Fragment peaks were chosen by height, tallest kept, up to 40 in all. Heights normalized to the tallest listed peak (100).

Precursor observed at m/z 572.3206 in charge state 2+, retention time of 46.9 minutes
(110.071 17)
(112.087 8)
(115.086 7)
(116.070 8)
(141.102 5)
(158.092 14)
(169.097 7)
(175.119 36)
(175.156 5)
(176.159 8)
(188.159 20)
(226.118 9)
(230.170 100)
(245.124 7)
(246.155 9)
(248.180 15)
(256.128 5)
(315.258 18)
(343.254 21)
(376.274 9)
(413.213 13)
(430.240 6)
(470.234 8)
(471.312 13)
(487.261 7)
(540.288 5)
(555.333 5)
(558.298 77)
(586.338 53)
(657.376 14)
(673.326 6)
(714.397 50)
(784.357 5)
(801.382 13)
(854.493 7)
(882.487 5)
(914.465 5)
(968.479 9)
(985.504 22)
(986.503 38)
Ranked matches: {"[TMT6plex]-IQDAGPASR": 0.99}
Modifications: a TMT 6/10/11-plex tag on the N-terminus; Molecular formula: C45[13C]4H83N14[15N]O16; Precursor error: +1.7 ppm; Explained intensity: 74%; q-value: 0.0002; Protein match: Zinc finger CCCH-type antiviral protein 1 (ZC3HAV1, Q7Z2W4); Observed mass: 1142.627 Da
Fragment assignments: 112.087 immonium R-NH3 | 141.102 int. PA-CO | 158.092 y1-NH3 | 169.097 int. PA | 175.119 y1 | 226.118 int. AGP | 230.170 whole tag | 245.124 y2-NH3 | 256.128 int. PAS | 315.258 a1 | 343.254 b1 | 413.213 y4-NH3 | 430.240 y4 | 470.234 y5-NH3 | 471.312 b2 | 487.261 y5 | 540.288 y6-H2O | 558.298 y6 | 586.338 b3 | 657.376 b4 | 673.326 y7 | 714.397 b5 | 784.357 y8-NH3 | 801.382 y8 | 854.493 a7 | 882.487 b7

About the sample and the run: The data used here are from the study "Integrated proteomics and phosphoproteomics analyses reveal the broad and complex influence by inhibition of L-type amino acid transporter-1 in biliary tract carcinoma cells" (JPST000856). The sample under study is from Homo sapiens. The peptides result from digestion with trypsin. The mass spectrometer was Q Exactive.